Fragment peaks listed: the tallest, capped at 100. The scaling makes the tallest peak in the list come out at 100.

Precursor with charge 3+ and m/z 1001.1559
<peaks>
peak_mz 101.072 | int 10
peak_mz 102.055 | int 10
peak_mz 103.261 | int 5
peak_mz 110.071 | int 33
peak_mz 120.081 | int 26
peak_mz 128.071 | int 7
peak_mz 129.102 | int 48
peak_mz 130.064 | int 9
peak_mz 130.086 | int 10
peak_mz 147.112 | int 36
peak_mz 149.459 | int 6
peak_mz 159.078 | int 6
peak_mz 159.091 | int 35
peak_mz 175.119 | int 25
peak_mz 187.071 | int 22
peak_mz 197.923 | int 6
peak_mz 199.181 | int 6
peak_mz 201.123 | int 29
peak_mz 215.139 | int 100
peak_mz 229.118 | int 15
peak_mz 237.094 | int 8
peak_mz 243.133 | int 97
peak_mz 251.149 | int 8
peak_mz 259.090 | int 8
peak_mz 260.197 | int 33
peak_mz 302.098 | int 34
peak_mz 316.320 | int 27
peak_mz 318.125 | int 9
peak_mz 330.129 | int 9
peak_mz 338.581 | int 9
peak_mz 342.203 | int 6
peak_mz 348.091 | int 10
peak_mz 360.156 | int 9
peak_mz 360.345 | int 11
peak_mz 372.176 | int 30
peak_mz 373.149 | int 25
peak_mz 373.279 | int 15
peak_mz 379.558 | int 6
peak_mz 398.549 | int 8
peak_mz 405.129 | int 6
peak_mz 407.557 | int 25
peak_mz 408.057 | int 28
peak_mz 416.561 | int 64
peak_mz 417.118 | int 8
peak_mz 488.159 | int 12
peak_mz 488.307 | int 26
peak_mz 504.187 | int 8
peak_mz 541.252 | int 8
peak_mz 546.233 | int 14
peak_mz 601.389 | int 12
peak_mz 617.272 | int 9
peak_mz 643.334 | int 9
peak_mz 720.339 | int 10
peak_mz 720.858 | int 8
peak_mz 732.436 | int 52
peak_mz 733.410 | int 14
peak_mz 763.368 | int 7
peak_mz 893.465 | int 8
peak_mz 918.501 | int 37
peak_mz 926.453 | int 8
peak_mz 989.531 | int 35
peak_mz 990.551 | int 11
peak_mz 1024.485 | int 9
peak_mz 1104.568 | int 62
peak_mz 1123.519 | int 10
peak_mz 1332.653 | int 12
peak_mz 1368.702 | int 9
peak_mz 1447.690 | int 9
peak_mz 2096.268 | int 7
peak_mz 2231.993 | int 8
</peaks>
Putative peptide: LEEASLLHQFQ[Deamidated]ADADDIDAWMLDILK (60%) or LEEASLLHQ[Deamidated]FQADADDIDAWMLDILK (40%)
Same sequence; the site is what is uncertain.
What each peak is under the best match:
y1 147.112
y2 260.197
y3 373.279
y4 488.307
y5 601.389
y6 732.436
y7 918.501
y8 989.531
y9 1104.568
y12 1447.690
y19 2+ 1123.519
b2 243.133
b3 372.176
b6 643.334
b8 893.465
b12 1368.702
y1-H2O 129.102
y1-NH3 130.086
a2 215.139
int AS 159.078
int AD 187.071
int SL 201.123
int DI 229.118
int LH 251.149
int EE 259.090
int DAD 302.098
int WM 318.125
int EEA 330.129
int LDI 342.203
int MLD 360.156
int DAW 373.149
int DAWM 504.187
int WMLD 546.233
immonium Q 101.072
immonium E 102.055
immonium H 110.071
immonium F 120.081
immonium W 159.091

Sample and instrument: In terms of species, the sample is from Homo sapiens. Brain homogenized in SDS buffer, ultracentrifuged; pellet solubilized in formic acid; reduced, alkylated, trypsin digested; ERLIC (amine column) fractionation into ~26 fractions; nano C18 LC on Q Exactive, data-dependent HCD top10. The sample: run type: fraction series; material: post-mortem brain tissue; clinical group: dementia; fraction: ERLIC fraction 08. Enzyme used for proteolysis: trypsin. Fragmentation mode: HCD.